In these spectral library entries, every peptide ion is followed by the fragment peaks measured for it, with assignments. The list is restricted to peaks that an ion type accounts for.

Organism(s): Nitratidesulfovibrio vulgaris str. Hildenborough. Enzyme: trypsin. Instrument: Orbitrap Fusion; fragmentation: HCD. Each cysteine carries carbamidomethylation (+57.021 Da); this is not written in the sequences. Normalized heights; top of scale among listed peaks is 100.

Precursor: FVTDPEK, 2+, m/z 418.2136
<peaks>
[120.0814,100] <imm(F)>
[129.1028,5] <y1-18>
[130.0867,4] <y1-17>
[147.1136,13] <y1>
[199.1086,8] <PE-28 internal>
[217.0831,2] <TD internal>
[219.1502,56] <a2>
[227.1036,22] <PE internal>
[247.1451,7] <b2>
[258.1461,6] <y2-18>
[276.1569,8] <y2>
[314.1359,2] <TDP internal>
[355.1993,5] <y3-18>
[373.2097,87] <y3>
[443.1799,2] <TDPE internal>
[488.2380,5] <y4>
[589.2856,28] <y5>
[688.3544,10] <y6>
</peaks>
Est. probability: 0.99

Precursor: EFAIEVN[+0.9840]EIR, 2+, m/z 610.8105
<peaks>
[120.0813,14] <imm(F)>
[175.1196,37] <y1>
[249.1243,78] <a2>
[259.1089,13] <b2-18>
[277.1188,22] <b2>
[288.2045,17] <y2>
[348.1566,19] <b3>
[417.2476,15] <y3>
[532.2769,17] <y4>
[631.3454,41] <y5>
[760.3874,100] <y6>
[873.4694,51] <y7>
[944.5115,69] <y8>
</peaks>
Est. probability: 0.99

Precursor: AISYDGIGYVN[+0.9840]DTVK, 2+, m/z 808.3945
<peaks>
[136.0762,28] <imm(Y)>
[147.1129,9] <y1>
[157.1342,80] <a2>
[185.1293,36] <b2>
[223.1089,31] <SY-28 internal>
[251.1040,11] <SY internal>
[254.1510,9] <b3-18>
[272.1621,14] <b3>
[336.1209,9] <YDG internal>
[347.2303,13] <y3>
[366.1310,34] <SYD internal>
[462.2576,39] <y4>
[577.2850,46] <y5>
[607.2778,7] <b6>
[676.3550,28] <y6>
[839.4199,11] <y7>
[896.4424,100] <y8>
[1066.5522,49] <y10>
[1181.5763,15] <y11>
[1344.6339,10] <y12>
[1431.6721,11] <y13>
</peaks>
Est. probability: 0.99